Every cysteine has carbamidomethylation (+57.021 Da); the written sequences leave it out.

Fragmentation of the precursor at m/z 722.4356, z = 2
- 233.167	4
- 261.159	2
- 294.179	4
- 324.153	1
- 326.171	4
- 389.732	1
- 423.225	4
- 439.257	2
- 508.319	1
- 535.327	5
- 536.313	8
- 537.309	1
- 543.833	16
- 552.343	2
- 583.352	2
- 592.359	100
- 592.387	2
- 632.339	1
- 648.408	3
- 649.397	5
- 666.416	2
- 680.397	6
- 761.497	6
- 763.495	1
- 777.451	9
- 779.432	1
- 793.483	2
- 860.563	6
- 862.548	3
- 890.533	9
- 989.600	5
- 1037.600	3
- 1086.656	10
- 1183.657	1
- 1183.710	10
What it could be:
#1 FLPPEVLLQIFK	0.99
Mods: none
Explained intensity: 82%
Cleavages seen: 9 of 11
Measured neutral mass: 1442.857 Da
Matched peaks:
* 233.167 = a2
* 261.159 = b2
* 294.179 = y2
* 324.153 = internal-PPE
* 326.171 = internal-PEV
* 423.225 = internal-PPEV
* 439.257 = internal-PEVL
* 535.327 = y4
* 543.833 = y9++
* 552.343 = internal-PEVLL
* 583.352 = y10-H2O++
* 592.359 = y10++
* 648.408 = y5
* 649.397 = internal-PPEVLL
* 680.397 = internal-PEVLLQ
* 761.497 = y6
* 860.563 = y7
* 989.600 = y8
* 1037.600 = b9
* 1086.656 = y9
* 1183.710 = y10

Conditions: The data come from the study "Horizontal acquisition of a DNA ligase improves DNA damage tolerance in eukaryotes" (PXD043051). Source species: Adineta vaga. Recorded for this sample: material: whole animal soluble protein extract. Proteins were digested with trypsin. The peptides were measured on timsTOF Pro.